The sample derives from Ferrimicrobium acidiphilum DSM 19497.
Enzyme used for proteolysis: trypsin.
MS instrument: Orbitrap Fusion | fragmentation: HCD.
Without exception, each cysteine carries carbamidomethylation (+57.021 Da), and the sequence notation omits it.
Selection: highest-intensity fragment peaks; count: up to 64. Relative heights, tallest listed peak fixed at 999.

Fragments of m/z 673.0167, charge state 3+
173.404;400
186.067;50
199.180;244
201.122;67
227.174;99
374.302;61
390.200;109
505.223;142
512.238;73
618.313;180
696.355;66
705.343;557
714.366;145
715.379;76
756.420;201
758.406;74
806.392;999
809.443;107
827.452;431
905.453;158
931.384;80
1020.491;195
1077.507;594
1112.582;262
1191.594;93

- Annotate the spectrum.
  199.180 is a2, 201.122 is int. SL, 227.174 is b2, 390.200 is y3, 505.223 is y4, 618.313 is y5, 705.343 is y6, 756.420 is b7, 806.392 is y7, 809.443 is b8-H2O, 827.452 is b8, 905.453 is y8, 1020.491 is y9, 1077.507 is y10, 1112.582 is b11

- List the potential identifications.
  LIASLEEALGN[Deamidated]VTSLDQDK [99%]

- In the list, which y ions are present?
  y3, y4, y5, y6, y7, y8, y9 and y10.